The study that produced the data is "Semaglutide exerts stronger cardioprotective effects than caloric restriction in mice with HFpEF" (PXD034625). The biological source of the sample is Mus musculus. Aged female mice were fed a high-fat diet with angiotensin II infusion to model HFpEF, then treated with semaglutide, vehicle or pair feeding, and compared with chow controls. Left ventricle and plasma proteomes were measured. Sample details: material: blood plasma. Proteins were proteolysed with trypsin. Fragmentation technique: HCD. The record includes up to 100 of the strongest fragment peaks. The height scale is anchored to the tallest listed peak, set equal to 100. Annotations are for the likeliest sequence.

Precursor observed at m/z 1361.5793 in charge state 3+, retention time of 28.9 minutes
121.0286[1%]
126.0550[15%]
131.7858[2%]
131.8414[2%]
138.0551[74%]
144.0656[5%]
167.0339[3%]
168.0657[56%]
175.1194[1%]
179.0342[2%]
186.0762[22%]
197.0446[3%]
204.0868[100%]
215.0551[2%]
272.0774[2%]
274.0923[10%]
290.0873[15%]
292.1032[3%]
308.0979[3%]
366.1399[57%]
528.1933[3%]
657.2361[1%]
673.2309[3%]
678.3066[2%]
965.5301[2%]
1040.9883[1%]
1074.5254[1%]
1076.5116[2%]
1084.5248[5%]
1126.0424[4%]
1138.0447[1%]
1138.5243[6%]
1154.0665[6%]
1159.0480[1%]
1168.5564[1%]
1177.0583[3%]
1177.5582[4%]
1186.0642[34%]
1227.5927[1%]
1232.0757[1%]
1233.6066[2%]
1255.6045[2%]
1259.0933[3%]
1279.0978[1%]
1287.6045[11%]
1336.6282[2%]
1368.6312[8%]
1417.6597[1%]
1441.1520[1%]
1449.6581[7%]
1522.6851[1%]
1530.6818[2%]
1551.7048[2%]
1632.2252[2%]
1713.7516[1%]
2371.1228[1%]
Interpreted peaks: none made
First choice: none found